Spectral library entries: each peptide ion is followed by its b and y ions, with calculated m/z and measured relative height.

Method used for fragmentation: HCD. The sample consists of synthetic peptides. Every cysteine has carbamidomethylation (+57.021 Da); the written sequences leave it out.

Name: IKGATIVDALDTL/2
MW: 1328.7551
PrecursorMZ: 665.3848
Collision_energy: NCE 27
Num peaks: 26
132.102 16 y1
233.150 100 y2
242.186 10 b2
348.177 19 y3
370.245 6 b4
399.740 5 b8++
435.258 8 b9++
461.261 7 y4
471.293 12 b5
491.800 3 b10++
532.298 5 y5
549.314 28 b11++
584.377 27 b6
599.838 40 b12++
608.843 2 y12++
647.325 7 y6
683.445 36 b7
746.393 8 y7
798.472 18 b8
859.477 2 y8
869.509 37 b9
960.525 1 y9
982.593 48 b10
1097.620 81 b11
1198.668 11 b12
1216.678 3 y12

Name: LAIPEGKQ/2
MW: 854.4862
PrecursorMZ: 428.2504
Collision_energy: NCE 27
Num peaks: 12
147.076 1 y1
185.128 36 b2
275.171 1 y2
279.648 22 y5++
298.213 8 b3
332.193 8 y3
336.190 13 y6++
395.265 1 b4
461.235 3 y4
558.288 100 y5
671.372 11 y6
742.409 4 y7

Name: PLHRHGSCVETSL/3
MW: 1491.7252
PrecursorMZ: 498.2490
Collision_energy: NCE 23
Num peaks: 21
110.071 1 immonium H
132.102 57 y1
211.144 2 b2
219.134 51 y2
320.182 6 y3
321.185 1 b5++
348.203 1 b3
393.212 1 b7++
449.224 4 y4
473.227 8 b8++
504.304 1 b4
522.761 23 b9++
587.283 85 b10++
637.807 85 b11++
641.363 2 b5
641.802 1 y11++
681.323 100 b12++
698.385 2 b6
785.417 1 b7
1044.516 1 b9
1173.558 1 b10

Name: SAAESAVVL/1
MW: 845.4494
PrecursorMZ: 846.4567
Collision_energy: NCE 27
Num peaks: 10
159.076 1 b2
230.114 4 b3
231.170 3 y2
330.239 1 y3
359.156 17 b4
446.188 8 b5
488.308 2 y5
517.225 72 b6
616.294 100 b7
715.362 36 b8

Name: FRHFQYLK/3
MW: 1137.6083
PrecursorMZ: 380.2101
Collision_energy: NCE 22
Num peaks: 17
147.113 41 y1
221.121 26 b3++
260.197 9 y2
294.656 8 b4++
304.177 18 b2
349.697 30 y5++
358.685 83 b5++
418.227 11 y6++
423.260 31 y3
440.217 100 b6++
441.236 75 b3
496.277 11 y7++
496.759 28 b7++
551.319 25 y4
698.387 16 y5
716.363 26 b5
879.426 24 b6

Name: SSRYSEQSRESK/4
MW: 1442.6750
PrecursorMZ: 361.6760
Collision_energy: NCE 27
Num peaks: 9
147.113 14 y1
234.145 26 y2
331.172 13 b3
367.693 12 y6++
423.878 8 y10+++
452.888 100 y11+++
475.731 10 y8++
494.236 19 b4
605.776 16 b10++

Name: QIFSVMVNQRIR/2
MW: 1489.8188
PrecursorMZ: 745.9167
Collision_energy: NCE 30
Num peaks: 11
175.119 100 y1
242.150 68 b2
288.203 8 y2
389.218 33 b3
625.345 41 y10++
681.887 11 y11++
785.474 12 y6
916.515 34 y7
1102.615 13 y9
1249.683 46 y10
1316.714 18 b11

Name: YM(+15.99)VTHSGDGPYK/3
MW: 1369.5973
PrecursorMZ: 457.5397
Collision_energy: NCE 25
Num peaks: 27
147.113 14 y1
310.176 2 y2
311.106 23 b2
324.644 13 b5++
362.169 4 y7++
368.160 6 b6++
396.671 1 b7++
407.229 2 y3
410.174 3 b3
430.698 30 y8++
454.184 8 b8++
464.250 24 y4
481.222 30 y9++
482.695 8 b9++
511.222 2 b4
530.757 98 y10++
579.277 4 y5
604.274 100 y11++
612.753 1 b11++
636.299 20 y6
648.281 2 b5
723.331 30 y7
860.390 7 y8
961.437 5 y9
964.383 7 b9
1060.506 1 y10
1061.436 2 b10